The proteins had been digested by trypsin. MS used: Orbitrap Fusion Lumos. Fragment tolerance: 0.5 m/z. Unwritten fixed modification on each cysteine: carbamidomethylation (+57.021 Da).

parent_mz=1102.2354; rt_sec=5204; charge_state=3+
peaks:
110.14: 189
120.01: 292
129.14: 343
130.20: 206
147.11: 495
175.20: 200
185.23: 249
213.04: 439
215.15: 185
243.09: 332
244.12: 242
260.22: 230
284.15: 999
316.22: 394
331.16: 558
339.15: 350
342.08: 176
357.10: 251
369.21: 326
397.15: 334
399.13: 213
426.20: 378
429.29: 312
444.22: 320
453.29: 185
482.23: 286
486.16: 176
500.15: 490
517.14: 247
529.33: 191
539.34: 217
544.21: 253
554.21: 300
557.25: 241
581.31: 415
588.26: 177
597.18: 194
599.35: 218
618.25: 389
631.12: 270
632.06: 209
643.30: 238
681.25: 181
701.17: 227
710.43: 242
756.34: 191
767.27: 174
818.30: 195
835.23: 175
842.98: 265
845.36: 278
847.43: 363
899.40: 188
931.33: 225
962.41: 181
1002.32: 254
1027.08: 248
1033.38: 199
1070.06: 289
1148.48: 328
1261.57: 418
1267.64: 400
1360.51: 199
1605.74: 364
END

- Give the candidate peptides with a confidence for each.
  #1 LENSLGGIKDM[+15.9949]GGLPDALFVIDADHEHIAIK	near certain

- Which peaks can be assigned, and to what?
  - 331.16: y(3)
- 147.11: y(1)
- 1261.57: y(11)
- 581.31: y(5)
- 426.20: y(4)-H2O
- 847.43: y(7)
- 339.15: b(3)-H2O
- 243.09: b(2)
- 1148.48: y(10)
- 444.22: y(4)
- 120.01: Imm-F
- 1070.06: b(21)-H2O 2+
- 482.23: y(8) 2+
- 842.98: b(17) 2+
- 357.10: b(3)
- 517.14: y(9) 2+
- 710.43: y(6)
- 557.25: b(5)
- 643.30: a(7)
- 260.22: y(2)
- 701.17: b(14) 2+
- 1033.38: y(9)
- 1360.51: y(12)
- 597.18: b(6)-NH3
- 756.34: a(8)
- 110.14: Imm-H
- 899.40: b(18) 2+
- 215.15: a(2)
- 962.41: y(8)
- 588.26: b(11) 2+
- 767.27: b(8)-NH3

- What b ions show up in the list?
  b2, b3, b5, b11, b14, b17 and b18.